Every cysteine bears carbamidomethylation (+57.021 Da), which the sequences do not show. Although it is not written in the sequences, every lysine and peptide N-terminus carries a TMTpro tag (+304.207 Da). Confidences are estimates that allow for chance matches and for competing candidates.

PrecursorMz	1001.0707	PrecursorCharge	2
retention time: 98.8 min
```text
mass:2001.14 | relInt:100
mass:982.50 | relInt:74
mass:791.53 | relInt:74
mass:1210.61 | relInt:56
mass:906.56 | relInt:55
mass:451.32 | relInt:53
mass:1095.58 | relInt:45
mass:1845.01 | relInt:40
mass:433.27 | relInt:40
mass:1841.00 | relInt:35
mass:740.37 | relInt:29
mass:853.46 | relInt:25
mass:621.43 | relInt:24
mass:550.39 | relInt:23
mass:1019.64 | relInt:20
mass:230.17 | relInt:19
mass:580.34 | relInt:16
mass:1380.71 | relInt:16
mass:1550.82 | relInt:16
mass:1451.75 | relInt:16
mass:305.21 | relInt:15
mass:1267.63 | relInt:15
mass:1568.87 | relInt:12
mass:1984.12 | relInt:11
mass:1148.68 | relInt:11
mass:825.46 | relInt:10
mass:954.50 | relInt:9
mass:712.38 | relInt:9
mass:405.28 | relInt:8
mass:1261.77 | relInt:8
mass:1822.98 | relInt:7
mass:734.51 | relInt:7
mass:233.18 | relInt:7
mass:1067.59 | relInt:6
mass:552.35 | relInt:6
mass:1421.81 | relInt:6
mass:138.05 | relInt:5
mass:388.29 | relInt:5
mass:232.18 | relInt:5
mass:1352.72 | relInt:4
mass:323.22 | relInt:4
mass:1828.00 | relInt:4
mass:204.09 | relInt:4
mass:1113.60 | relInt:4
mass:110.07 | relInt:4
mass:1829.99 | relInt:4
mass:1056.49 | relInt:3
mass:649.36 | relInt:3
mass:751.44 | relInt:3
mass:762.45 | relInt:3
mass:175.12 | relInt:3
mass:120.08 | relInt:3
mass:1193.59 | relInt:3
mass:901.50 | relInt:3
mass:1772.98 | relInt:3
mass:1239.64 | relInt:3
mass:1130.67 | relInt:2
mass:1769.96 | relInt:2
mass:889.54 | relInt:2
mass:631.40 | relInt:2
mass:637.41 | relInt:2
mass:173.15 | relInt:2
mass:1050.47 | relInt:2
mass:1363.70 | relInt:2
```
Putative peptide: QFCLELN[Deamidated]GLAVK (confidence 99%)
Monoisotopic mass: 2000.1262 Da; Precursor mass error: +0.3 ppm; Explained intensity: 81%; Source protein: MOB-like protein phocein (Mob4, Q9QYW3)
Assignments: 451.32: y1, 550.39: y2, 621.43: y3, 734.51: y4, 791.53: y5, 906.56: y6, 1019.64: y7, 1148.68: y8, 1261.77: y9, 1421.81: y10, 1568.87: y11, 433.27: b1, 580.34: b2, 740.37: b3, 853.46: b4, 982.50: b5, 1095.58: b6, 1210.61: b7, 1267.63: b8, 1380.71: b9, 1451.75: b10, 1550.82: b11, 889.54: y6-NH3, 1130.67: y8-H2O, 1193.59: b7-NH3, 405.28: a1, 552.35: a2, 712.38: a3, 825.46: a4, 954.50: a5, 1067.59: a6, 1239.64: a8, 1352.72: a9, 2001.14: precursor, 120.08: imm(F), 305.21: cleaved tag

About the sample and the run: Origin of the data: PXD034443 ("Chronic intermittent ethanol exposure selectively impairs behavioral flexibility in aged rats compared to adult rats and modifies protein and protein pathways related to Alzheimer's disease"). Sampled organism(s): Rattus norvegicus. Recorded for this sample: material: hippocampus; time: young adult (8 weeks old at start); tmt mix: ethanol gavage and water gavage rats; fraction: 7. The digesting enzyme was trypsin. Instrument: Q Exactive HF.